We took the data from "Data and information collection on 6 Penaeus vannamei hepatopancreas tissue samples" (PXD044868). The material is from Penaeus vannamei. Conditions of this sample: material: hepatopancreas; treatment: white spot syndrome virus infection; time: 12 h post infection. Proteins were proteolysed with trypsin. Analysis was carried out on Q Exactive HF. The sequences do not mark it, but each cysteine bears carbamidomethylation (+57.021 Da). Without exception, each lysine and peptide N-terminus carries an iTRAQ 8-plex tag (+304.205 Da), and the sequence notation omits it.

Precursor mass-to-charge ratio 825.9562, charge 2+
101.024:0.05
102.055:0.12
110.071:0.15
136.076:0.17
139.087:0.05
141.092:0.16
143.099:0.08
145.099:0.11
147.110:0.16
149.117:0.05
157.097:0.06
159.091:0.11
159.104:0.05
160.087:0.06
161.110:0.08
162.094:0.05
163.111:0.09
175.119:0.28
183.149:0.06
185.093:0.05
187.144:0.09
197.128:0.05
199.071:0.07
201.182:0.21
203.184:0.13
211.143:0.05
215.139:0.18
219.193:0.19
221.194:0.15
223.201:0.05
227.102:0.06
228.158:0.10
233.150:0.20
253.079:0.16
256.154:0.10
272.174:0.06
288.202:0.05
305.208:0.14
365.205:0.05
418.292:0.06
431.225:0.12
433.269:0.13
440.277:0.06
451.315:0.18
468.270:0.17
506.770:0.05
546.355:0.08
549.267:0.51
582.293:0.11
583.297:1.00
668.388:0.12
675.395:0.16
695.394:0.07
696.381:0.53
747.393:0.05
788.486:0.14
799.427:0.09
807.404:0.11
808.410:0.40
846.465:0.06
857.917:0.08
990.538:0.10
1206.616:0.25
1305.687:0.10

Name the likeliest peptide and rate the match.
QLELSDSEVITL (almost certain)

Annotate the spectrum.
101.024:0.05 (n/a)
102.055:0.12 (immonium E)
110.071:0.15 (n/a)
136.076:0.17 (n/a)
139.087:0.05 (n/a)
141.092:0.16 (n/a)
143.099:0.08 (n/a)
145.099:0.11 (n/a)
147.110:0.16 (n/a)
149.117:0.05 (n/a)
157.097:0.06 (n/a)
159.091:0.11 (n/a)
159.104:0.05 (n/a)
160.087:0.06 (n/a)
161.110:0.08 (n/a)
162.094:0.05 (n/a)
163.111:0.09 (n/a)
175.119:0.28 (n/a)
183.149:0.06 (n/a)
185.093:0.05 (n/a)
187.144:0.09 (n/a)
197.128:0.05 (n/a)
199.071:0.07 (n/a)
201.182:0.21 (n/a)
203.184:0.13 (n/a)
211.143:0.05 (n/a)
215.139:0.18 (y2-H2O)
219.193:0.19 (n/a)
221.194:0.15 (n/a)
223.201:0.05 (n/a)
227.102:0.06 (n/a)
228.158:0.10 (n/a)
233.150:0.20 (y2)
253.079:0.16 (n/a)
256.154:0.10 (n/a)
272.174:0.06 (n/a)
288.202:0.05 (n/a)
305.208:0.14 (n/a)
365.205:0.05 (n/a)
418.292:0.06 (n/a)
431.225:0.12 (n/a)
433.269:0.13 (b1)
440.277:0.06 (n/a)
451.315:0.18 (n/a)
468.270:0.17 (n/a)
506.770:0.05 (n/a)
546.355:0.08 (b2)
549.267:0.51 (n/a)
582.293:0.11 (n/a)
583.297:1.00 (n/a)
668.388:0.12 (n/a)
675.395:0.16 (b3)
695.394:0.07 (n/a)
696.381:0.53 (n/a)
747.393:0.05 (n/a)
788.486:0.14 (b4)
799.427:0.09 (n/a)
807.404:0.11 (n/a)
808.410:0.40 (n/a)
846.465:0.06 (n/a)
857.917:0.08 (n/a)
990.538:0.10 (b6)
1206.616:0.25 (b8)
1305.687:0.10 (b9)

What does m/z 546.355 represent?
m/z 546.355 is labelled b2, which refers to the first 2 residues (QL), charge 1+.

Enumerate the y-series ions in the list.
y2.

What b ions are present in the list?
b1, b2, b3, b4, b6, b8 and b9.

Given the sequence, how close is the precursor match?
theoretical_mz=825.9588; error=-3.1 ppm.